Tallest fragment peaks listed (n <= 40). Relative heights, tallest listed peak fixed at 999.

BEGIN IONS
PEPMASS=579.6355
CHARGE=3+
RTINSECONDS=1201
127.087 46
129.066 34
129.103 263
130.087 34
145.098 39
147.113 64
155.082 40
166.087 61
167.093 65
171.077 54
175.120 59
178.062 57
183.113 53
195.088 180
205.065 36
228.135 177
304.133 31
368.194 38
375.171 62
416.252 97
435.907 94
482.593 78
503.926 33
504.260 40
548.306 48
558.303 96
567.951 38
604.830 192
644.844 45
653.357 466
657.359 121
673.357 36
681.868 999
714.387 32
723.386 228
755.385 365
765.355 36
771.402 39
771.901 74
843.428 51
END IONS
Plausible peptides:
#1 AGVM(ox)GPP(ox)GPRGATGPAGVR - tentative, 40%
Measured neutral mass: 1735.885 Da
Ion assignments: y1 175.120; y12²⁺ 548.306; y13²⁺ 604.830; y14²⁺ 653.357; y15²⁺ 681.868; y16²⁺ 755.385; y16³⁺ 503.926; b2 129.066; b3 228.135; b4 375.171; y14-NH3²⁺ 644.844; y15-NH3²⁺ 673.357; y16-CH4SO²⁺ 723.386; b5-CH4SO 368.194; precursor-CH4SO³⁺ 558.303; int(GP-CO) 127.087; int(GP) 155.082; int(P(ox)G) 171.077; int(M(ox)G) 205.065; int(GVM(ox)) 304.133; y16³⁺ 13C 504.260

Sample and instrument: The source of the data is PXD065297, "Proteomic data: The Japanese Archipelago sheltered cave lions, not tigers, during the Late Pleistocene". Sample conditions: organism: Panthera tigris; material: bone; setting: modern museum specimen; extract: ammonium bicarbonate extraction, trypsin digestion. Proteolysis was carried out with trypsin. The instrument was Orbitrap Exploris 480, and the fragmentation method was HCD.